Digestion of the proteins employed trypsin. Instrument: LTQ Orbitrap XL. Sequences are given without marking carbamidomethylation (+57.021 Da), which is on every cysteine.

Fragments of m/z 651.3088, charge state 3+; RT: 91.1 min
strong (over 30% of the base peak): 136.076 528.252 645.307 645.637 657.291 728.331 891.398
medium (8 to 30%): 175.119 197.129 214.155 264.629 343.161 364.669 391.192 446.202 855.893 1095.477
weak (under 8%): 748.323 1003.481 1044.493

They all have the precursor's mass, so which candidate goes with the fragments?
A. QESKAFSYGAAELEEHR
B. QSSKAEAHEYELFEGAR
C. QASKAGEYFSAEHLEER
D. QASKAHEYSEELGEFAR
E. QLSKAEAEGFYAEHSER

Chosen: E (QLSKAEAEGFYAEHSER).

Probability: 0.99
Explained peaks: 175.12 y1; 391.19 y3; 528.25 y4; 264.63 y4 2+; 657.29 y5; 728.33 y6; 364.67 y6 2+; 891.40 y7; 446.20 y7 2+; 1095.48 y9; 748.32 y13 2+; 855.89 y15 2+; 1044.49 b10-NH3; 214.16 a2; 645.31 p-H2O 3+; 645.64 p-NH3 3+; 136.08 immonium Y